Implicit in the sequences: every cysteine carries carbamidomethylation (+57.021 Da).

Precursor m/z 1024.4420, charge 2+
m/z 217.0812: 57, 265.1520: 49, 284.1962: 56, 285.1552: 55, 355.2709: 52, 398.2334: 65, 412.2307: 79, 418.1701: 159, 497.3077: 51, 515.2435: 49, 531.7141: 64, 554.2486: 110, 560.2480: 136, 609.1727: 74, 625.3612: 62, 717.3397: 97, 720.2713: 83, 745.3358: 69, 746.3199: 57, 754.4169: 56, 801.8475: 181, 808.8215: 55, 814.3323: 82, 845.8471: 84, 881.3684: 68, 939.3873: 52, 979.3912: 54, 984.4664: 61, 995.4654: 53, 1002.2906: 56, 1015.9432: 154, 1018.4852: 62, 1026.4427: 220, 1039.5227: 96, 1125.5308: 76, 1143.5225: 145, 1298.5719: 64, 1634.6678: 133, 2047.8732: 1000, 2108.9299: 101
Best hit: SDGWLWCGTTTDYDKDK, tentative, 60%; alternatively something unlisted, tentative, 40%
Assigned peaks: 717.3397 = a6 | 745.3358 = b6 | 801.8475 = y13^2+ | 1015.9432 = parent-NH3^2+ | 1143.5225 = y10 | 2047.8732 = parent

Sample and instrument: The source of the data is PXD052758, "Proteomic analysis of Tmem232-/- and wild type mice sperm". The analysed material came from Mus musculus. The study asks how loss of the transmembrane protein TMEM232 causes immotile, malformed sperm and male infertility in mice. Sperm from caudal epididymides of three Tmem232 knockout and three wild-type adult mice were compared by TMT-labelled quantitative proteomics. Sample details: material: sperm from caudal epididymis; time: 8 weeks old; multiplexed genotypes: Tmem232 knockout and wild type. enzyme=trypsin. Spectra were acquired on timsTOF Pro. Charge deconvolution was applied to those fragments whose charge was readable.